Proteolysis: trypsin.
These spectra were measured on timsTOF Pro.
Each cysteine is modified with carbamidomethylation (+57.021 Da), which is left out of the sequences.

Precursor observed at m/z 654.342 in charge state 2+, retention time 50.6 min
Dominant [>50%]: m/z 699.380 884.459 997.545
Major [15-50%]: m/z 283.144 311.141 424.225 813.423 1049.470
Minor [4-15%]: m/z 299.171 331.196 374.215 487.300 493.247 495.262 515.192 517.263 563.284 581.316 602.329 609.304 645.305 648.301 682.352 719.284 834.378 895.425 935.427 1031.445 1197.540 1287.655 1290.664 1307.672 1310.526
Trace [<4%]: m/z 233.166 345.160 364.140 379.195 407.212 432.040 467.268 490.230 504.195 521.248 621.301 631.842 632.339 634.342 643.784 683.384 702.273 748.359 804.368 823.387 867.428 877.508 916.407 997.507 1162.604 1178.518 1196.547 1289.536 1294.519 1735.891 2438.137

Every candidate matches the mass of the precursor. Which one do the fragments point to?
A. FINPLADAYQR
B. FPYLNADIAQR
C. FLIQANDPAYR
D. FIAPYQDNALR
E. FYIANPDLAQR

E
Matched b and y ions: 0 for A, 3 for B, 1 for C, 0 for D and 12 for E.

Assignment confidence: 0.99
Fragment assignments: 283.144 [a2]; 299.171 [int(IAN)]; 311.141 [b2]; 374.215 [y3]; 407.212 [y7++]; 424.225 [b3]; 467.268 [a4]; 487.300 [y4]; 495.262 [b4]; 602.329 [y5]; 609.304 [b5]; 682.352 [y6-NH3]; 699.380 [y6]; 813.423 [y7]; 867.428 [y8-NH3]; 884.459 [y8]; 997.545 [y9]; 1307.672 [prec]